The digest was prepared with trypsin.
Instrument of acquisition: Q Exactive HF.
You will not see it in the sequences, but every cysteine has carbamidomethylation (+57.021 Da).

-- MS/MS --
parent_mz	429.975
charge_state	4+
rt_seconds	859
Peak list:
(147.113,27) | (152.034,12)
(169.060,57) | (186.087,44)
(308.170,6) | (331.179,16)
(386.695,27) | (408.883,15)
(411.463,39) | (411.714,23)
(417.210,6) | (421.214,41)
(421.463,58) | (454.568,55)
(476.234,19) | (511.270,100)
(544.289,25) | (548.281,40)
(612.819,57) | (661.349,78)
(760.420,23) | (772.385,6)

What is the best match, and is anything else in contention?
#1 GQGIHHAAGQVGKEAEK, 99%

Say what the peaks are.
y1 at 147.113, b2-NH3 at 169.060, b2 at 186.087, internal-GIH at 308.170, y6++ at 331.179, b8++ at 386.695, y12+++ at 408.883, y13+++ at 454.568, y4 at 476.234, y15+++ at 511.270, y11++ at 544.289, y12++ at 612.819, y6 at 661.349, y7 at 760.420, b8 at 772.385